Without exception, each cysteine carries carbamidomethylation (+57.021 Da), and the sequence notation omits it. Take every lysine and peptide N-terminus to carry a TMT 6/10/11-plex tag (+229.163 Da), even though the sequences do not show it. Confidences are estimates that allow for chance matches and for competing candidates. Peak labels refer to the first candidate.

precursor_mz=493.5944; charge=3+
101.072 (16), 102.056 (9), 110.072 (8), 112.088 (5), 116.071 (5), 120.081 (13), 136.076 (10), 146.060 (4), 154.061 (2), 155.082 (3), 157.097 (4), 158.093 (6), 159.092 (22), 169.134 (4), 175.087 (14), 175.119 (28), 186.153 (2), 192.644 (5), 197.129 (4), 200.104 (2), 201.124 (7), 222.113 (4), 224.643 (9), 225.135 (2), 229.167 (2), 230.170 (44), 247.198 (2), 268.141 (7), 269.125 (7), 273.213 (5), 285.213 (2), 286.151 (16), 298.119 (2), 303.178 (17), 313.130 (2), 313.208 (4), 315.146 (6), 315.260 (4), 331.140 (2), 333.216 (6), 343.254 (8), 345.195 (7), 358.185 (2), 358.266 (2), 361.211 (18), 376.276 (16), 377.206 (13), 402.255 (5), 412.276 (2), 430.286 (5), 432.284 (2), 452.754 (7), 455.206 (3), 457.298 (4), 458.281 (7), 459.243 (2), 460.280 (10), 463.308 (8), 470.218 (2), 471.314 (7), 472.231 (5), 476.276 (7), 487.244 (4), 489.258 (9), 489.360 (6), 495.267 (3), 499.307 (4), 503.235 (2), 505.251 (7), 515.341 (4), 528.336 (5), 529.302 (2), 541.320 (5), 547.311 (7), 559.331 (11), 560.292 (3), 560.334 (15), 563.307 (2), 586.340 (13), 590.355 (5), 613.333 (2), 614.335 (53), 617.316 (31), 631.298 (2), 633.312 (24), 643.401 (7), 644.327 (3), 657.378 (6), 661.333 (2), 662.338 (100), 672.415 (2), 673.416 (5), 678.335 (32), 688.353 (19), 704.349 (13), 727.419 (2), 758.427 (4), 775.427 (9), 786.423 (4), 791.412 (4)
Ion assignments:
m/z 175.119: y1
m/z 303.178: y2
m/z 489.258: y3
m/z 560.292: y4
m/z 617.316: y5
m/z 688.353: y6
m/z 377.206: b1
m/z 476.276: b2
m/z 563.307: b3
m/z 678.335: b4
m/z 791.412: b5
m/z 158.093: y1-NH3
m/z 286.151: y2-NH3
m/z 472.231: y3-NH3
m/z 412.276: b2-CH4SO
m/z 499.307: b3-CH4SO
m/z 614.335: b4-CH4SO
m/z 727.419: b5-CH4SO
m/z 200.104: int. AGA
m/z 315.146: int. GAW
m/z 101.072: imm. Q
m/z 112.088: imm. R-NH3
m/z 159.092: imm. W
m/z 230.170: cleaved tag
Possible sequences:
* M[+15.9949]VSDIAGAWQR, probability 98%
PTMs: oxidation on M1
Molecular formula: C61[13C]4H104N17[15N]O19S
Calculated monoisotopic mass: 1477.7550 Da
Precursor mass error: +4.3 ppm
Matched intensity: 39%
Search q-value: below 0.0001
Source protein: Alpha-actinin-2 (Actn2, Q9JI91)
Neutral mass: 1477.761 Da

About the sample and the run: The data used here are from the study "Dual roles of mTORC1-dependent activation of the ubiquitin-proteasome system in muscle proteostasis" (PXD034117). The origin of the sample is Mus musculus. Experimental condition: material: skeletal muscle. Digestion enzyme: trypsin. Acquisition was done on Q Exactive HF.